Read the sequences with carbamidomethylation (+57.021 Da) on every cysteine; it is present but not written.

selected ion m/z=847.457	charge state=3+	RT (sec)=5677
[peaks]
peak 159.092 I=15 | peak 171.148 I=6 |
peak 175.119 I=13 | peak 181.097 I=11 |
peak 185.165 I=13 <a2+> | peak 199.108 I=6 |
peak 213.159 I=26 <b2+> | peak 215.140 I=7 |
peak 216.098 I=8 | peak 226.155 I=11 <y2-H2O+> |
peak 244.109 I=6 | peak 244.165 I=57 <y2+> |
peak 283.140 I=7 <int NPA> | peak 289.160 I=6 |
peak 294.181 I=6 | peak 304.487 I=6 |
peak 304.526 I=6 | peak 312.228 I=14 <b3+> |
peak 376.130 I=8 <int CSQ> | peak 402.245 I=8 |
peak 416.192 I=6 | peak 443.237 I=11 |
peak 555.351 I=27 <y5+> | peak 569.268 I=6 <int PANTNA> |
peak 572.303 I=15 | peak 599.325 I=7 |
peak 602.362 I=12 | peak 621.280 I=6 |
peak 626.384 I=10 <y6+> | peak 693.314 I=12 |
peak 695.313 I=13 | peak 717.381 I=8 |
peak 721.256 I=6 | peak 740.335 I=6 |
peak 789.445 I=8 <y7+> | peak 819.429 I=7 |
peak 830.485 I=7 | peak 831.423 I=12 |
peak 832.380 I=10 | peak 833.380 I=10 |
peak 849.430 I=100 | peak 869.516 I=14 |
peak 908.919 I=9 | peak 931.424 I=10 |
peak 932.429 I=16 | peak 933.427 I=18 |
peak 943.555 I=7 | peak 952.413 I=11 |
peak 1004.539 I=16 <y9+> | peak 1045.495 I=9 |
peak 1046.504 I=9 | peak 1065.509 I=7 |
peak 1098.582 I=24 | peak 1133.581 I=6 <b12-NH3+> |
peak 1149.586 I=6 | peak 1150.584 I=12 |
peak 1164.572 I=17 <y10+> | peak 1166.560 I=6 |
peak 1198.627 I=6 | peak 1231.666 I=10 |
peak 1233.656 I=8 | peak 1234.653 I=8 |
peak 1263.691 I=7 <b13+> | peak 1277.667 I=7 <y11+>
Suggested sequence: VLVVGNPANTNALICSQYAPTIPK
Reliability: probable
Modified residues: only the fixed ones; Intensity explained: 31%; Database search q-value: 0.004; Residues whose order the peaks leave open: V1-L2, V4-L13, S16-Q17, P20-I22, P23-K24

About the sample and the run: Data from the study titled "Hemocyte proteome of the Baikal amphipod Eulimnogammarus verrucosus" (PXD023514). Recorded for this sample: organism: Eulimnogammarus verrucosus; material: hemocytes. Enzyme used for proteolysis: trypsin. Data were collected on Q Exactive.